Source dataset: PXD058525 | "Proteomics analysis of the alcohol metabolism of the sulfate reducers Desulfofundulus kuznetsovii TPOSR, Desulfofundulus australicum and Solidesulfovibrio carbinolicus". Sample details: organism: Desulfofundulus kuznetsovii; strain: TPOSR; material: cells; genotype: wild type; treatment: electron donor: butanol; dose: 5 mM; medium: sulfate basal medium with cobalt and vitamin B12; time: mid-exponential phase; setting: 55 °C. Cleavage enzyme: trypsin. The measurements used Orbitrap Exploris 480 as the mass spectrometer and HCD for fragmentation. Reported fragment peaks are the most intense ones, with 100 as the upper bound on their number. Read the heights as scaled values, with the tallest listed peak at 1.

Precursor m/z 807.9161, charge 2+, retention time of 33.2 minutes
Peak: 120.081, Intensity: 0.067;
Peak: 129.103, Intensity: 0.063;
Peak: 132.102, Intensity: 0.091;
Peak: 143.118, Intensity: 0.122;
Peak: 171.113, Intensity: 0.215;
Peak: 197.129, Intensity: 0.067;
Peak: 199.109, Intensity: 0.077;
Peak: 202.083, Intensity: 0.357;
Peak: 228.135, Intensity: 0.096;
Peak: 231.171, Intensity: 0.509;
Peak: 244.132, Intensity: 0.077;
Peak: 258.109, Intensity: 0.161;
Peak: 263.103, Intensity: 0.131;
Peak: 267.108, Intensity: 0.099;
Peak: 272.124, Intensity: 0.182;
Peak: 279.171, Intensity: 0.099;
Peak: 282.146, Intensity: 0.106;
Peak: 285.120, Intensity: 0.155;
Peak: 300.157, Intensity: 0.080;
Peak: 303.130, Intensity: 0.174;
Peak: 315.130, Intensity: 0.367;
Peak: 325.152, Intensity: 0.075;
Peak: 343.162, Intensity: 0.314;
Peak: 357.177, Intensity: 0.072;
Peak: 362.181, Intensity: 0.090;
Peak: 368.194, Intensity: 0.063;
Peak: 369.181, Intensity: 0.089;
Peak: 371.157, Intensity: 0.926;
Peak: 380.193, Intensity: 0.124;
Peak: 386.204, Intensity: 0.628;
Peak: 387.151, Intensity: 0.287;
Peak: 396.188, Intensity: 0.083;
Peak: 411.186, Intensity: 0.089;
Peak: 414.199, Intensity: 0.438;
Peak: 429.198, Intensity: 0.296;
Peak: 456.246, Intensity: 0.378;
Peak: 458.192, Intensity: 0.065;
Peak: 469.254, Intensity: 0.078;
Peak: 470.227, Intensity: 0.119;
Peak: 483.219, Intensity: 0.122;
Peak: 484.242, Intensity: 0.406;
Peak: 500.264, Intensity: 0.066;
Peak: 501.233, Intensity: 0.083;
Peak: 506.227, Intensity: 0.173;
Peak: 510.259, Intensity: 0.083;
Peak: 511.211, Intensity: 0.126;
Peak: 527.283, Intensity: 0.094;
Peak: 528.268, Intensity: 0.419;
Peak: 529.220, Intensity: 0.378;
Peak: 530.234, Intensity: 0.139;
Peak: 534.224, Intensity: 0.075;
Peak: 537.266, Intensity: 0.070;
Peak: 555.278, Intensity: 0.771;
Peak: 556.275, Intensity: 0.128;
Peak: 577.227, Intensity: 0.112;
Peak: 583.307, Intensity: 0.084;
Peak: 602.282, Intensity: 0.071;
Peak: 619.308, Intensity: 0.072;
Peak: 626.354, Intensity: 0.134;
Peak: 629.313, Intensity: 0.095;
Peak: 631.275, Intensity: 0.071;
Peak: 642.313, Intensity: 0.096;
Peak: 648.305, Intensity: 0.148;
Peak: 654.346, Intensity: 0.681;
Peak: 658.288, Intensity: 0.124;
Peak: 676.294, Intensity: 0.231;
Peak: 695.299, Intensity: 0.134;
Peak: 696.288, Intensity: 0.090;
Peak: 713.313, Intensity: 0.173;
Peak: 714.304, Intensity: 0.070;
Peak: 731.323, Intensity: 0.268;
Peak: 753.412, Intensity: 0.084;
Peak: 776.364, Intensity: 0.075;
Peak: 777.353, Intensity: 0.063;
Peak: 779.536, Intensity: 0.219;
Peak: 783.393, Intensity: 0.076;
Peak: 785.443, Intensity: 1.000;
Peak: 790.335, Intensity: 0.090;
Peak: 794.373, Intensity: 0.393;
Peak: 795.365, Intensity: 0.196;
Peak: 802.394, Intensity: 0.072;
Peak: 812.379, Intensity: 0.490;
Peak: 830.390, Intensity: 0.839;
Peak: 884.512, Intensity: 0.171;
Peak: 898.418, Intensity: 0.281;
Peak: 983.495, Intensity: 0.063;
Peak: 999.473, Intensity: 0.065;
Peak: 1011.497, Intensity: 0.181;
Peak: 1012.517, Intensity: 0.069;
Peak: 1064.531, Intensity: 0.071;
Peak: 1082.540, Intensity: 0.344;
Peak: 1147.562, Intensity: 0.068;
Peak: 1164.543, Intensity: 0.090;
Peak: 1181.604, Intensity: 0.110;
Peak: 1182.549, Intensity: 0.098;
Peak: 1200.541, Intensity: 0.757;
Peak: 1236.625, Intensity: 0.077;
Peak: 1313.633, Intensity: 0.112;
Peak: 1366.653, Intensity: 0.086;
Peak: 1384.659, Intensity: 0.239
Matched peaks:
* 132.102 = y1
* 202.083 = b2
* 231.171 = y2
* 282.146 = internal-TPT-H2O
* 285.120 = b3-H2O
* 300.157 = internal-TPT
* 303.130 = b3
* 357.177 = internal-GDIA
* 371.157 = internal-PTGD
* 429.198 = internal-PTTE
* 483.219 = b5-H2O
* 484.242 = internal-PTGDI
* 501.233 = b5
* 528.268 = internal-PTTEV
* 555.278 = internal-PTGDIA
* 602.282 = b6
* 713.313 = b7-H2O
* 731.323 = b7
* 785.443 = y8
* 802.394 = a8
* 812.379 = b8-H2O
* 830.390 = b8
* 884.512 = y9
* 1200.541 = b12
* 1313.633 = b13
* 1366.653 = b14-H2O
* 1384.659 = b14
Leading candidate: NSTPTTEVPTGDIAVL 99%
Mods: none; Elemental formula: C69H115N17O27; Calculated monoisotopic mass: 1613.8148 Da; Explained intensity: 45%; Backbone bonds with an ion: 10 of 15; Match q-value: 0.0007; Protein match: Elongation factor G (SAMN02745219_00901, A0A1M6DGA6); Location: 338-353; Cleavage: one end was not made by the enzyme; Stretches of unproven order: N1-S2, P4-T5, P9-D12